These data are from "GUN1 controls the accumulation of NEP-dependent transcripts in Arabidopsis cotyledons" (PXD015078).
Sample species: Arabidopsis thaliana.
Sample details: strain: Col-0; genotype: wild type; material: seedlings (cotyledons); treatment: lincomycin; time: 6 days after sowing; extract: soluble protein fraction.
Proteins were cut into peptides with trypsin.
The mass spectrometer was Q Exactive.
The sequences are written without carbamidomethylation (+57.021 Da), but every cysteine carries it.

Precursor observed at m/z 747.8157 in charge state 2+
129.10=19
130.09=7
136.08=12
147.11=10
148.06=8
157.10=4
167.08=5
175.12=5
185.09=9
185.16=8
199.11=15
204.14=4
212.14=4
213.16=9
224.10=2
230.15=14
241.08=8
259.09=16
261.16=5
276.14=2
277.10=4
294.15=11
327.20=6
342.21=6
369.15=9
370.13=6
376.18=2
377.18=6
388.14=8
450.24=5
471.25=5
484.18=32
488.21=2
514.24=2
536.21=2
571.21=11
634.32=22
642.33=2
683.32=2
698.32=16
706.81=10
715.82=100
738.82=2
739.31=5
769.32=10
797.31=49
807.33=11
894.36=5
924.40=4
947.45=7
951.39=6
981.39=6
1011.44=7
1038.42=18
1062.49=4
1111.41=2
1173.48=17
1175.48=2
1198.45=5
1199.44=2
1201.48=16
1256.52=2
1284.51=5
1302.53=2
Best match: RN[Ammonia-loss]DDSPEPSGYM[Oxidation]K (confidence 0.70)
Precursor neutral mass: 1493.617 Da
Identified fragments:
129.10=19 <y1-H2O>
130.09=7 <y1-NH3>
136.08=12 <immonium Y>
147.11=10 <y1>
148.06=8 <?>
157.10=4 <?>
167.08=5 <?>
175.12=5 <?>
185.09=9 <?>
185.16=8 <?>
199.11=15 <?>
204.14=4 <?>
212.14=4 <?>
213.16=9 <?>
224.10=2 <?>
230.15=14 <y2-CH4SO>
241.08=8 <?>
259.09=16 <?>
261.16=5 <?>
276.14=2 <y2-H2O>
277.10=4 <?>
294.15=11 <y2>
327.20=6 <?>
342.21=6 <?>
369.15=9 <b3>
370.13=6 <?>
376.18=2 <?>
377.18=6 <?>
388.14=8 <?>
450.24=5 <y4-CH4SO>
471.25=5 <?>
484.18=32 <b4>
488.21=2 <?>
514.24=2 <y4>
536.21=2 <?>
571.21=11 <b5>
634.32=22 <y6-CH4SO>
642.33=2 <?>
683.32=2 <?>
698.32=16 <y6>
706.81=10 <?>
715.82=100 <p-CH4SO++>
738.82=2 <?>
739.31=5 <p-NH3++>
769.32=10 <a7>
797.31=49 <b7>
807.33=11 <?>
894.36=5 <b8>
924.40=4 <?>
947.45=7 <y9-CH4SO>
951.39=6 <?>
981.39=6 <b9>
1011.44=7 <?>
1038.42=18 <b10>
1062.49=4 <?>
1111.41=2 <?>
1173.48=17 <a11>
1175.48=2 <?>
1198.45=5 <?>
1199.44=2 <?>
1201.48=16 <b11>
1256.52=2 <?>
1284.51=5 <b12-CH4SO>
1302.53=2 <?>